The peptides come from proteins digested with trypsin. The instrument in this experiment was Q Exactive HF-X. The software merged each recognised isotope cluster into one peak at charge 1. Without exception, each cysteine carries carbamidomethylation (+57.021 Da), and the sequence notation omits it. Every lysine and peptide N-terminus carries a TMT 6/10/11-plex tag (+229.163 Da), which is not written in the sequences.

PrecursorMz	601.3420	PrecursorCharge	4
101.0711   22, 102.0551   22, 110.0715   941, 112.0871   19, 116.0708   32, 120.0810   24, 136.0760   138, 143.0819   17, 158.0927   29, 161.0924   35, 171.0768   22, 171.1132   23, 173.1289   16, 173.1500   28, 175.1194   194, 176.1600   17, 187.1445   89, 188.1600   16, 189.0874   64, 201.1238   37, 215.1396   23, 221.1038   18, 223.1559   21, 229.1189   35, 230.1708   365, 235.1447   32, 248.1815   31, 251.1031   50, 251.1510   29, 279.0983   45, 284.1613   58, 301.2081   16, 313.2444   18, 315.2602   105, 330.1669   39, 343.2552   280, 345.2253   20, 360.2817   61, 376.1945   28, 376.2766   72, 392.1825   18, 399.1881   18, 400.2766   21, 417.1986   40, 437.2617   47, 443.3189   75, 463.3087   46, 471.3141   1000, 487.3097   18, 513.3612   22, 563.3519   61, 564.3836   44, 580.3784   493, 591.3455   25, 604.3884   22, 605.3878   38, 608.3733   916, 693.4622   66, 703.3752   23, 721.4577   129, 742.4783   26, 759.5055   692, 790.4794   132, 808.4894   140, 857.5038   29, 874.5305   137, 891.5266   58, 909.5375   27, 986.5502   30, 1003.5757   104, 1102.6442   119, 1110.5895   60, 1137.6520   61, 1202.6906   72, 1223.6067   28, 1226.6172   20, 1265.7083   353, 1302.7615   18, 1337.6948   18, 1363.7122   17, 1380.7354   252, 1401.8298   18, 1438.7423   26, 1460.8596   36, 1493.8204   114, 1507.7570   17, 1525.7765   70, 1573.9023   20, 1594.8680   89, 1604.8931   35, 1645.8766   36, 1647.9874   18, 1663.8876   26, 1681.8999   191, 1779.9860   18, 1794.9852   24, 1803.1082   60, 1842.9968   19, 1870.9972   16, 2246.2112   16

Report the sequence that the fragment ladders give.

For precursor m/z 601.3420 and charge 4+: neutral mass 2401.339 Da.

The y series is read from the C-terminus and starts from water plus a proton (19.018):
y1 175.1194: +156.1016 = R
y3 345.2253: +170.1059 = a gap that could be A + V, or G + L/I
y5 759.5055: +414.2802 = a gap that could be G + K(+229.16)
y6 874.5305: +115.0250 = D
y7 1003.5757: +129.0452 = E
y8 1102.6442: +99.0685 = V
y9 1265.7083: +163.0641 = Y
y10 1380.7354: +115.0271 = D
y11 1493.8204: +113.0850 = L/I
y12 1594.8680: +101.0476 = T
y13 1681.8999: +87.0319 = S
y14 1794.9852: +113.0853 = L/I
The gap from the last y ion to the whole peptide (MH+) is 607.36, which corresponds to a stretch that the mass alone does not identify

b ladder (N-terminus first), start = proton (1.007):
b1 343.2552: +342.2479 = L/I with the terminal +229.16
b2 471.3141: +128.0589 = Q
b3 608.3733: +137.0592 = H
b4 721.4577: +113.0844 = L/I
b5 808.4894: +87.0317 = S
b6 909.5375: +101.0481 = T
b8 1137.6520: +228.1145 = a gap that could be D + L/I, or E + V

These steps get as far as LQHLSTLDYVED(414.2802 Da)(170.1059 Da)R, leaving the gaps open. Leu and Ile weigh the same, so both are written L.

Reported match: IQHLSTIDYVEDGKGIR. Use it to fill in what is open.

GK[+229.1629] accounts for the 414.2802 gap (calc. 414.279).
GI accounts for the 170.1059 gap (calc. 170.106).
Whole peptide: calculated 2401.337 Da, measured 2401.339.

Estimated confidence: very high
Annotation: 101.0711 [Q immonium] | 102.0551 [E immonium] | 110.0715 [H immonium] | 112.0871 [R-NH3 immonium] | 136.0760 [Y immonium] | 158.0927 [y1-NH3] | 161.0924 [ST-CO internal] | 171.0768 [ST-H2O internal] | 171.1132 [GI internal] | 173.1289 [LS-CO internal] | 175.1194 [y1] | 187.1445 [TI-CO internal] | 189.0874 [ST internal] | 201.1238 [LS internal] | 215.1396 [TI internal] | 223.1559 [HL-CO internal] | 229.1189 [ID internal] | 230.1708 [whole tag] | 251.1031 [DY-CO internal] | 251.1510 [HL internal] | 279.0983 [DY internal] | 315.2602 [a1] | 330.1669 [TID internal] | 343.2552 [b1] | 345.2253 [y3] | 392.1825 [IDY internal] | 417.1986 [STID internal] | 443.3189 [a2] | 471.3141 [b2] | 580.3784 [a3] | 591.3455 [b3-NH3] | 608.3733 [b3] | 693.4622 [a4] | 721.4577 [b4] | 742.4783 [y5-NH3] | 759.5055 [y5] | 790.4794 [b5-H2O] | 808.4894 [b5] | 857.5038 [y6-NH3] | 874.5305 [y6] | 891.5266 [b6-H2O] | 909.5375 [b6] | 986.5502 [y7-NH3] | 1003.5757 [y7] | 1102.6442 [y8] | 1137.6520 [b8] | 1265.7083 [y9] | 1363.7122 [y10-NH3] | 1380.7354 [y10] | 1493.8204 [y11] | 1594.8680 [y12] | 1663.8876 [y13-H2O] | 1681.8999 [y13] | 1794.9852 [y14]